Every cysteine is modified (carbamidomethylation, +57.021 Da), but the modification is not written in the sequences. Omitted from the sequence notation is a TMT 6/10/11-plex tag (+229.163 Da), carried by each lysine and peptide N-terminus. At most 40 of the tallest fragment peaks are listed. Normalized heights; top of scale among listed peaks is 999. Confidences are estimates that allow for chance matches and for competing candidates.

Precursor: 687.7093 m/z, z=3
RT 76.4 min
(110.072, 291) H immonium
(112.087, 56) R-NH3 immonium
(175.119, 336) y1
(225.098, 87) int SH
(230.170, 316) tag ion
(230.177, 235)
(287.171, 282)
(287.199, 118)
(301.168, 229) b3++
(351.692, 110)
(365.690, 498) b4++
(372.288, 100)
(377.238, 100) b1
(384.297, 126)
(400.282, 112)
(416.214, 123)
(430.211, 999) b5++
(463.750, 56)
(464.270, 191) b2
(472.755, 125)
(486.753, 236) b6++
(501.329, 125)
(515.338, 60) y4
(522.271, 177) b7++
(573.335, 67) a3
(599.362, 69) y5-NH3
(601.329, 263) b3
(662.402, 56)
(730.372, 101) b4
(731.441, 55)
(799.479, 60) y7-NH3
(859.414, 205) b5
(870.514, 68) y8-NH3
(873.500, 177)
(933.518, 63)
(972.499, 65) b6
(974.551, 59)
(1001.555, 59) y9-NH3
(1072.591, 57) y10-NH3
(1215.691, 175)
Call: FSHEEIAMATVTALRR
Reliability: 99%
Modified residues: only the fixed ones
Formula: C87[13C]4H150N25[15N]O26S
Calculated monoisotopic mass: 2060.1040 Da
Share of listed intensity explained: 69%
Backbone bonds with an ion: 9 of 15
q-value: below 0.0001
Protein's organism: Homo sapiens
Neutral mass: 2060.106 Da
Residues the ladder does not order: M8-T12, A13-R15

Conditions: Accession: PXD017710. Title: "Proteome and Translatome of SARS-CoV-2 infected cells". The sample was sourced from Homo sapiens. Sample details: run type: fraction series; material: cells; fraction: 7. Proteins were subjected to digestion with trypsin. Acquired on Q Exactive HF with HCD.